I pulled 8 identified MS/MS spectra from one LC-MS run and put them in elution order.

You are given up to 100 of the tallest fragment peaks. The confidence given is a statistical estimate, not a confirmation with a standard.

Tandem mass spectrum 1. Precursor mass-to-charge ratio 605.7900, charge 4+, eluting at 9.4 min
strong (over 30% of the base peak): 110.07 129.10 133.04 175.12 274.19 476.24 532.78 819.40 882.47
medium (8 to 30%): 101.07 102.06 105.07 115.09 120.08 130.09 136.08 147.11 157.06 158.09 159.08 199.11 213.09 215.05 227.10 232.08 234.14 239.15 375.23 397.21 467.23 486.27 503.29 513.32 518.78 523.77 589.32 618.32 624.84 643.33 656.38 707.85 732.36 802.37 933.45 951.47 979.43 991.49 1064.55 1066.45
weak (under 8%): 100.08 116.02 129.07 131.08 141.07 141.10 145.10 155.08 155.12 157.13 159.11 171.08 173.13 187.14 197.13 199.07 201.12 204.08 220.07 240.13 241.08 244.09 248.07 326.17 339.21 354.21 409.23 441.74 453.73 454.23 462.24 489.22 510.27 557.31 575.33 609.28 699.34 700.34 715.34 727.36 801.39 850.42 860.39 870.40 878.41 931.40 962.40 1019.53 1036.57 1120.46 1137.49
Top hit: [+42.0106]-M[+15.9949]VRPNQDGTLIASC[+57.0215]SNDQTVR
Confidence in the match: 99%
Assignments:
| m/z | ion |
|---|---|
| 101.07 | immonium Q |
| 133.04 | immonium C(cam) |
| 158.09 | y1-NH3 |
| 175.12 | y1 |
| 274.19 | y2 |
| 375.23 | y3 |
| 486.27 | y4-NH3 |
| 503.29 | y4 |
| 618.32 | y5 |
| 715.34 | y6-NH3 |
| 732.36 | y6 |
| 801.39 | y7-H2O |
| 802.37 | y7-NH3 |
| 819.40 | y7 |
| 962.40 | y8-NH3 |
| 979.43 | y8 |
| 1120.46 | y10-NH3 |
| 1137.49 | y10 |

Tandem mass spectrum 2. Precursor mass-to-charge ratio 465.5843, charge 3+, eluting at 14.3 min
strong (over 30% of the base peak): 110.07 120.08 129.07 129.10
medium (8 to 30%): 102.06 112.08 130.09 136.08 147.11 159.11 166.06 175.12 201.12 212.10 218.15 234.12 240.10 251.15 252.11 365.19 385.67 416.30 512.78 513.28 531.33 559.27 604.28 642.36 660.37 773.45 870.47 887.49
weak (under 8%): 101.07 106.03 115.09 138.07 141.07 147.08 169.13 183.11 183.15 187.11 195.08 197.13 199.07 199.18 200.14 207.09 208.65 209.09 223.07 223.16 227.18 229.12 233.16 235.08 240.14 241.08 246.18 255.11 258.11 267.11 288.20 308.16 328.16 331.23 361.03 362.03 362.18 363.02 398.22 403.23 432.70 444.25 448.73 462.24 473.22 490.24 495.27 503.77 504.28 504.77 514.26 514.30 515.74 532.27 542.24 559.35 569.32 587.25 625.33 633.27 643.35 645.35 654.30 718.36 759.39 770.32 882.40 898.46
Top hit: EQIHNLEDRLK
Confidence in the match: 99%
Assignments:
| m/z | ion |
|---|---|
| 101.07 | immonium Q |
| 102.06 | a1 |
| 110.07 | immonium H |
| 129.10 | y1-H2O |
| 130.09 | y1-NH3 |
| 147.11 | y1 |
| 200.14 | y3-NH3^2 |
| 208.65 | y3^2 |
| 223.16 | int. IH-CO |
| 240.10 | b2-H2O |
| 241.08 | b2-NH3 |
| 251.15 | int. IH |
| 252.11 | int. HN |
| 258.11 | b2 |
| 365.19 | int. IHN |
| 416.30 | y3 |
| 444.25 | y7^2 |
| 490.24 | b4-H2O |
| 503.77 | y8-H2O^2 |
| 512.78 | y8^2 |
| 514.26 | int. LEDR |
| 514.30 | y4-NH3 |
| 531.33 | y4 |
| 559.27 | b9-H2O^2 |
| 569.32 | y9^2 |
| 604.28 | b5-H2O |
| 642.36 | y5-H2O |
| 643.35 | y5-NH3 |
| 660.37 | y5 |
| 718.36 | b6-NH3 |
| 773.45 | y6 |
| 870.47 | y7-NH3 |
| 887.49 | y7 |

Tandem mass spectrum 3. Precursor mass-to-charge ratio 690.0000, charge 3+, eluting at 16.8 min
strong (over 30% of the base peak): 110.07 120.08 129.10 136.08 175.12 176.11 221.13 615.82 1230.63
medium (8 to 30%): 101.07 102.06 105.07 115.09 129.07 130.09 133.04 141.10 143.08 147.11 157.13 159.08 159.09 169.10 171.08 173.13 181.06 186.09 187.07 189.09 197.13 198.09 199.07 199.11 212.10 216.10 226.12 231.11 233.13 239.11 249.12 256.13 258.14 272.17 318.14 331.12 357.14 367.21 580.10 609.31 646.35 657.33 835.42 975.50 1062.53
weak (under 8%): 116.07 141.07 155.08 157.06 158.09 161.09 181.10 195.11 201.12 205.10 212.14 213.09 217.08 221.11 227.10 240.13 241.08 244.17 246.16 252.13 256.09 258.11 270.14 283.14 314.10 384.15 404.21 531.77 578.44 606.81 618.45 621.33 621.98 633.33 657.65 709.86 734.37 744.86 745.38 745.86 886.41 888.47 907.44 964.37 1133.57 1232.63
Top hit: FTSQDASTPASSELNKQEK
Confidence in the match: 99%
Assignments:
| m/z | ion |
|---|---|
| 101.07 | immonium Q |
| 102.06 | immonium E |
| 120.08 | immonium F |
| 129.10 | y1-H2O |
| 130.09 | y1-NH3 |
| 147.11 | y1 |
| 221.13 | a2 |
| 231.11 | b2-H2O |
| 249.12 | b2 |
| 252.13 | int. TPA-H2O |
| 256.13 | int. PAS |
| 258.14 | y2-H2O |
| 270.14 | int. TPA |
| 318.14 | b3-H2O |
| 331.12 | int. SQD |
| 404.21 | y3 |
| 531.77 | y9^2 |
| 606.81 | y11-H2O^2 |
| 615.82 | y11^2 |
| 646.35 | y5 |
| 657.33 | y12-H2O^2 |
| 709.86 | y13^2 |
| 745.38 | y14^2 |
| 888.47 | y7 |
| 975.50 | y8 |
| 1062.53 | y9 |
| 1133.57 | y10 |
| 1230.63 | y11 |

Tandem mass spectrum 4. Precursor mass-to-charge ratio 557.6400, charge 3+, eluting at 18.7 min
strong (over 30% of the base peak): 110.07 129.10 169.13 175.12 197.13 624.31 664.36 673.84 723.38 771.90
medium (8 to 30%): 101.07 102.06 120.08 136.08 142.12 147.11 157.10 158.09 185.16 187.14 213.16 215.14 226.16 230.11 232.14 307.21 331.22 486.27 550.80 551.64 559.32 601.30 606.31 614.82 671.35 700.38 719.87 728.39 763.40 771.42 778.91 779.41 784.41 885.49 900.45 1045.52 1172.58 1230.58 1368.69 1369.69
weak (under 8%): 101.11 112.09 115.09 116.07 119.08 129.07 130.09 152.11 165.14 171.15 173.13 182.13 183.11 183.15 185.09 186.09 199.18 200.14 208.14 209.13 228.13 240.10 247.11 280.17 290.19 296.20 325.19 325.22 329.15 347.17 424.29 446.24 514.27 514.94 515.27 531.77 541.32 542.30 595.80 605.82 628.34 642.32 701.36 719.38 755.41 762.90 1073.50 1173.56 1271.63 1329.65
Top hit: KPVVGQC[+57.0215]TIERLDR
Confidence in the match: 99%
Assignments:
| m/z | ion |
|---|---|
| 101.07 | immonium Q |
| 101.11 | a1 |
| 102.06 | immonium E |
| 112.09 | immonium R-NH3 |
| 158.09 | y1-NH3 |
| 175.12 | y1 |
| 208.14 | b2-H2O |
| 209.13 | b2-NH3 |
| 226.16 | b2 |
| 280.17 | y4^2 |
| 296.20 | int. PVV |
| 307.21 | b3-H2O |
| 325.22 | b3 |
| 424.29 | b4 |
| 514.94 | y13^3 |
| 531.77 | y8^2 |
| 541.32 | y4-H2O |
| 542.30 | y4-NH3 |
| 551.64 | p-H2O^3 |
| 595.80 | y9^2 |
| 624.31 | y10^2 |
| 671.35 | y5-NH3 |
| 673.84 | y11^2 |
| 723.38 | y12^2 |
| 762.90 | y13-H2O^2 |
| 763.40 | y13-NH3^2 |
| 771.90 | y13^2 |
| 1045.52 | y8-NH3 |
| 1172.58 | y9-H2O |
| 1173.56 | y9-NH3 |
| 1230.58 | y10-NH3 |
| 1329.65 | y11-NH3 |

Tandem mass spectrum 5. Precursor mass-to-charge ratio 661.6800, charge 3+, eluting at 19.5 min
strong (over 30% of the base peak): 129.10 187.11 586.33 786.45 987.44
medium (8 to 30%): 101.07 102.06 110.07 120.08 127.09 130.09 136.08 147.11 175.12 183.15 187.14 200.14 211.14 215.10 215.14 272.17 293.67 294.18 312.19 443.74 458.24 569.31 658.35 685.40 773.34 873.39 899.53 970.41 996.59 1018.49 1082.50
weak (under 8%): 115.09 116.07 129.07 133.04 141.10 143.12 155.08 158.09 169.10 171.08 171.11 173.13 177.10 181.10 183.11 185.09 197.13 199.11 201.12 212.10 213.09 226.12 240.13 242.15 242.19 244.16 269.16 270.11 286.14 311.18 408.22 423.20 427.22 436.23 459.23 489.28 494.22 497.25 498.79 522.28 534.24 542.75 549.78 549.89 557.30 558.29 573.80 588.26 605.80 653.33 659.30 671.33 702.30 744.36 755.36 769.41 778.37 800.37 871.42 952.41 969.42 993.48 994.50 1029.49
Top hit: DVAKGSEGENPLTVPGREK
Confidence in the match: 99%
Assignments:
| m/z | ion |
|---|---|
| 102.06 | immonium E |
| 127.09 | int. PG-CO |
| 129.10 | y1-H2O |
| 130.09 | y1-NH3 |
| 143.12 | int. VA-CO |
| 147.11 | y1 |
| 155.08 | int. PG |
| 171.11 | int. VA |
| 173.13 | int. TV-CO |
| 183.11 | int. TV-H2O |
| 183.15 | int. PL-CO |
| 187.11 | a2 |
| 187.14 | int. LT-CO |
| 197.13 | int. VP |
| 199.11 | b4-NH3^2 |
| 200.14 | int. AK |
| 201.12 | int. TV |
| 211.14 | int. PL |
| 212.10 | int. NP |
| 215.10 | b2 |
| 215.14 | int. LT |
| 286.14 | b3 |
| 293.67 | y5^2 |
| 294.18 | int. PLT-H2O |
| 311.18 | int. PGR |
| 312.19 | int. PLT |
| 489.28 | y4 |
| 494.22 | b10^2 |
| 498.79 | y9^2 |
| 534.24 | b11-NH3^2 |
| 542.75 | b11^2 |
| 558.29 | b6 |
| 569.31 | y5-NH3 |
| 586.33 | y5 |
| 685.40 | y6 |
| 744.36 | b8 |
| 769.41 | y7-NH3 |
| 786.45 | y7 |
| 873.39 | b9 |
| 899.53 | y8 |
| 969.42 | b10-H2O |
| 970.41 | b10-NH3 |
| 987.44 | b10 |
| 996.59 | y9 |

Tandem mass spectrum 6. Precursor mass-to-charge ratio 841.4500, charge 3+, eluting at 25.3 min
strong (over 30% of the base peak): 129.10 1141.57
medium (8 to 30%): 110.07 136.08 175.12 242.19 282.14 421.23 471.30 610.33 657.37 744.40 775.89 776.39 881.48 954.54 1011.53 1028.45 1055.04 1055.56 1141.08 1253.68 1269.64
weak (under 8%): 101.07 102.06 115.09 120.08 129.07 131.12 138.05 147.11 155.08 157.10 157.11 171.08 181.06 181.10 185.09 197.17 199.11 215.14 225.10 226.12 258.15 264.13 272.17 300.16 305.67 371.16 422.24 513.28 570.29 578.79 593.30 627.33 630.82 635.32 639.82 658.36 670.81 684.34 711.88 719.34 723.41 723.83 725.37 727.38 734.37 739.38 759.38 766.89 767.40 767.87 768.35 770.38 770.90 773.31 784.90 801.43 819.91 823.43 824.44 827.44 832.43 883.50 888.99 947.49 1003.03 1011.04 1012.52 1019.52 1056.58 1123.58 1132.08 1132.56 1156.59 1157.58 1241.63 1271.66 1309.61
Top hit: IKGDAVGRVDEEPTTLPSGEAKPR
Confidence in the match: 90%
Assignments:
| m/z | ion |
|---|---|
| 102.06 | immonium E |
| 157.11 | y1-H2O |
| 175.12 | y1 |
| 199.11 | b4-NH3^2 |
| 242.19 | b2 |
| 272.17 | y2 |
| 282.14 | int. PTT-H2O |
| 300.16 | int. PTT |
| 371.16 | int. PSGE |
| 421.23 | y8^2 |
| 471.30 | y4 |
| 570.29 | int. PSGEAK |
| 635.32 | b12^2 |
| 657.37 | y6 |
| 725.37 | b14-H2O^2 |
| 727.38 | y7-NH3 |
| 734.37 | b14^2 |
| 744.40 | y7 |
| 775.89 | b15-H2O^2 |
| 776.39 | b15-NH3^2 |
| 784.90 | b15^2 |
| 823.43 | y8-H2O |
| 832.43 | b16-H2O^2 |
| 954.54 | y9 |
| 1019.52 | y19^2 |
| 1055.04 | y20^2 |
| 1123.58 | b11-NH3 |
| 1132.08 | y22-H2O^2 |
| 1132.56 | y22-NH3^2 |
| 1141.08 | y22^2 |
| 1141.57 | y22^2 13C |
| 1253.68 | y12 |
| 1269.64 | b12 |

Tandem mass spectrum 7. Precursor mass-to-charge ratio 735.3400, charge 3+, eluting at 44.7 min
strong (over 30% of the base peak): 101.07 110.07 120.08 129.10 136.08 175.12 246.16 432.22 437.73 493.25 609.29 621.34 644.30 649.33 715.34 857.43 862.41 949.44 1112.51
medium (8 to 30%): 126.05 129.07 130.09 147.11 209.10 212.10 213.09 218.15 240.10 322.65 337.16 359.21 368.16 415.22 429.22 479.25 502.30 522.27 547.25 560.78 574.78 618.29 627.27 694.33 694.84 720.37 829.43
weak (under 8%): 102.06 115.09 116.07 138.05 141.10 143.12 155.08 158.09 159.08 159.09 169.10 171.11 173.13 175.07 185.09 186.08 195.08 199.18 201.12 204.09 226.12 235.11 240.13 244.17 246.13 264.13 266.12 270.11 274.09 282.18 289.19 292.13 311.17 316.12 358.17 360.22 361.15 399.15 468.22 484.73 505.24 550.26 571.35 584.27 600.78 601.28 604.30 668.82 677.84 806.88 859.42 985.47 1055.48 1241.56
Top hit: [+42.0106]-QQQMVVAHQYSFAPDGEAR
Confidence in the match: 90%
Assignments:
| m/z | ion |
|---|---|
| 101.07 | immonium Q |
| 102.06 | immonium E |
| 110.07 | immonium H |
| 120.08 | immonium F |
| 136.08 | immonium Y |
| 158.09 | y1-NH3 |
| 175.12 | y1 |
| 246.16 | y2 |
| 270.11 | int. PDG |
| 322.65 | y6^2 |
| 337.16 | int. AHQ |
| 358.17 | y7^2 |
| 399.15 | int. PDGE |
| 432.22 | y4 |
| 547.25 | y5 |
| 627.27 | y6-NH3 |
| 644.30 | y6 |
| 715.34 | y7 |
| 862.41 | y8 |
| 949.44 | y9 |
| 1112.51 | y10 |

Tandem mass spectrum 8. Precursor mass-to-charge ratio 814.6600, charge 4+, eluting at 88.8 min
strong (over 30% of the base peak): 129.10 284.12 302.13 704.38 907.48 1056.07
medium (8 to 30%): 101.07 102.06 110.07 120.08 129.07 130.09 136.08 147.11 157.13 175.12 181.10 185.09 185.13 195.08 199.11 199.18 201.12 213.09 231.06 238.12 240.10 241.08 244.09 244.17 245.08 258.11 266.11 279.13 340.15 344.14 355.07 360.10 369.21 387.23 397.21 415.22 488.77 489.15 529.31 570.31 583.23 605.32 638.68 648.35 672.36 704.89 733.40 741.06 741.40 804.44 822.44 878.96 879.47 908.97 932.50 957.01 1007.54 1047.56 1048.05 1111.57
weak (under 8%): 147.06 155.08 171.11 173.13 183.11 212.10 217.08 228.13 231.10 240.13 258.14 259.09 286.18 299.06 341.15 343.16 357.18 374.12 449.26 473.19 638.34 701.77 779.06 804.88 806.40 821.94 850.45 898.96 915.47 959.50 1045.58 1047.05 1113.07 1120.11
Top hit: ETAILDDEEQPTVGGGPHLGVYPGHRPGLSR picked at isotope +1
Confidence in the match: 90%
Assignments:
| m/z | ion |
|---|---|
| 101.07 | immonium Q |
| 102.06 | a1 |
| 110.07 | immonium H |
| 136.08 | immonium Y |
| 155.08 | int. GP |
| 157.13 | int. AI-CO |
| 171.11 | int. LG |
| 173.13 | int. TV-CO |
| 175.12 | y1 |
| 181.10 | int. PT-H2O |
| 183.11 | int. TV-H2O |
| 185.13 | int. AI |
| 199.11 | int. PT |
| 201.12 | int. TV |
| 212.10 | int. GGP |
| 213.09 | b2-H2O |
| 217.08 | int. DE-CO |
| 231.06 | int. DD |
| 231.10 | b2 |
| 240.10 | int. EQ-H2O |
| 240.13 | int. TVG-H2O |
| 241.08 | int. EE-H2O |
| 245.08 | int. DE |
| 258.11 | int. EQ |
| 258.14 | int. TVG |
| 259.09 | int. EE |
| 284.12 | b3-H2O |
| 286.18 | int. TAI |
| 302.13 | b3 |
| 344.14 | int. LDD |
| 360.10 | int. DDE |
| 374.12 | int. DEE |
| 397.21 | b4-H2O |
| 415.22 | b4 |
| 473.19 | int. LDDE |
| 488.77 | y9^2 |
| 489.15 | int. DDEE |
| 529.31 | y5 |
| 570.31 | y10^2 |
| 605.32 | y18^3 |
| 638.34 | y19^3 |
| 638.68 | y19^3 13C |
| 648.35 | y12^2 |
| 704.38 | y21^3 |
| 704.89 | y13^2 |
| 821.94 | y15^2 |
| 822.44 | y15^2 13C |
| 850.45 | y16^2 |
| 878.96 | y17^2 |
| 879.47 | y17^2 13C |
| 898.96 | y18-NH3^2 |
| 907.48 | y18^2 |
| 957.01 | y19^2 |
| 959.50 | y9-NH3 |
| 1007.54 | y20^2 |
| 1047.05 | y21-H2O^2 |
| 1047.56 | y21-NH3^2 |
| 1056.07 | y21^2 |
| 1111.57 | y22-NH3^2 |

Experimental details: The sample originates from Homo sapiens. Breast tumor biopsy proteomes were interpreted against reference proteome profiles of primary mammary fibroblasts (quiescent, TGFβ- or IL-1β-treated) and of a breast carcinoma cell line. This dataset holds the reference profile of untreated ZR-75-1 breast cancer cells, cytoplasmic fraction, analysed by label-free shotgun proteomics. The sample: strain: ZR-75-1; material: cultured breast cancer cells; health: breast carcinoma cell line; method: label-free LC-MS/MS, Q Exactive. The enzyme used for digestion was trypsin. These are HCD spectra.